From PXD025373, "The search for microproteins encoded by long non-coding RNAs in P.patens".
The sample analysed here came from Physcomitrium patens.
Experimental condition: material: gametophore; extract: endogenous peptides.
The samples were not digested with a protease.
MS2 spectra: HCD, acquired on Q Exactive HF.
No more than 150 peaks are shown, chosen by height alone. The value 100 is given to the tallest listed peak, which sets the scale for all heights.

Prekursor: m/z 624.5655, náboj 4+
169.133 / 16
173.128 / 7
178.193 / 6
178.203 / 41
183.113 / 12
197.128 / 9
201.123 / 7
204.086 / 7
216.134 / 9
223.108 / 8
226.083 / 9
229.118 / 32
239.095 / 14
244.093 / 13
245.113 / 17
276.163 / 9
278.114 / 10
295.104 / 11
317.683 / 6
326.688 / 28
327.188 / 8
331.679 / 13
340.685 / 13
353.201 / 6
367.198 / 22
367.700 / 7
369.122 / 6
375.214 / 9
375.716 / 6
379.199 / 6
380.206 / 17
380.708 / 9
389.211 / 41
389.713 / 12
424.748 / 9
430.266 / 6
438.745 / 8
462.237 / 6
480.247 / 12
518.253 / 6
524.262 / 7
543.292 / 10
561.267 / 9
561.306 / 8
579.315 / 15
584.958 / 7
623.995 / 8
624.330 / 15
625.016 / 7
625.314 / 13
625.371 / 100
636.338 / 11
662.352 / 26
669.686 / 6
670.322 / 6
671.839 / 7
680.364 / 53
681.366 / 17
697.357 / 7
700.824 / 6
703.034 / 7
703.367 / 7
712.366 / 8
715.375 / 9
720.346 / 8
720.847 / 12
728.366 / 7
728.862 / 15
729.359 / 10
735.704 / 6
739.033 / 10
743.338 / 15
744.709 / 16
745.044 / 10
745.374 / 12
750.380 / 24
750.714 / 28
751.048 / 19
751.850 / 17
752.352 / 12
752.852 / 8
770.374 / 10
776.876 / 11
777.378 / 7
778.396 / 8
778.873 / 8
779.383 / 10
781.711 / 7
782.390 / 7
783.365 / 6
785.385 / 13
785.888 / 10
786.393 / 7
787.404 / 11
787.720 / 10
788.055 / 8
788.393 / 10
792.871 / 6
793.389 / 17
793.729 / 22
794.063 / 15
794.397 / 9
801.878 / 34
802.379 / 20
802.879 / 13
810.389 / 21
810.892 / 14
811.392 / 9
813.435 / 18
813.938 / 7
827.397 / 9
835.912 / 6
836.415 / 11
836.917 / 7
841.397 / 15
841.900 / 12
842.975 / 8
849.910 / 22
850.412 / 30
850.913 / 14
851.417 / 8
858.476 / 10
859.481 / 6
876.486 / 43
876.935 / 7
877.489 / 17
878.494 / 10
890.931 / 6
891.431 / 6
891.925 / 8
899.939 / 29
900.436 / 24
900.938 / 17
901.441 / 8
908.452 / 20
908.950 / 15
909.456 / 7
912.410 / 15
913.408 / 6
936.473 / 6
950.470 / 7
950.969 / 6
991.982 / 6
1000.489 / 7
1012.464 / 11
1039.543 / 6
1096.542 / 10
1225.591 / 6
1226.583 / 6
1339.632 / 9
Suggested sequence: YSKTVTPVYNGQKPKAENENEV - 0.99
Formula: C109H171N29O38 | Explained intensity: 48% | Backbone bonds with an ion: 11 of 21 | Protein's organism: Physcomitrium patens | Neutral mass: 2494.233 Da | Residues the ladder does not order: Y1-K3, G11-E19
Peak annotations:
* 169.133 = internal PV-CO
* 173.128 = internal TV-CO
* 183.113 = internal TV-H2O
* 197.128 = internal PV
* 201.123 = internal TV
* 216.134 = internal SK
* 223.108 = a2
* 226.083 = internal EN-H2O
* 229.118 = y2-H2O
* 244.093 = internal EN
* 278.114 = internal YN
* 331.679 = b6-H2O++
* 340.685 = b6++
* 379.199 = b3
* 380.206 = b7-H2O++
* 380.708 = b7-H2O++ iso1
* 389.211 = b7++
* 389.713 = b7++ iso1
* 430.266 = internal KTVT
* 438.745 = b8++
* 462.237 = b4-H2O
* 480.247 = b4
* 561.306 = b5-H2O
* 579.315 = b5
* 662.352 = b6-H2O
* 671.839 = y12++
* 680.364 = b6
* 681.366 = b6 iso1
* 712.366 = b19+++
* 720.346 = y13-NH3++
* 720.847 = y13-NH3++ iso1
* 728.862 = y13++
* 729.359 = y13++ iso1
* 750.380 = b20+++
* 750.714 = b20+++ iso1
* 751.048 = b20+++ iso2
* 793.389 = b21+++
* 793.729 = b21+++ iso1
* 794.063 = b21+++ iso2
* 794.397 = b21+++ iso3
* 801.878 = y14-NH3++
* 802.379 = y14-NH3++ iso1
* 802.879 = y14-NH3++ iso2
* 810.389 = y14++
* 810.892 = y14++ iso1
* 811.392 = y14++ iso2
* 858.476 = b8-H2O
* 859.481 = b8-H2O iso1
* 876.486 = b8
* 877.489 = b8 iso1
* 878.494 = b8 iso2
* 899.939 = y16-NH3++
* 900.436 = y16-NH3++ iso1
* 900.938 = y16-NH3++ iso2
* 901.441 = y16-NH3++ iso3
* 908.452 = y16++
* 908.950 = y16++ iso1
* 909.456 = y16++ iso2
* 1012.464 = y9-NH3
* 1039.543 = b9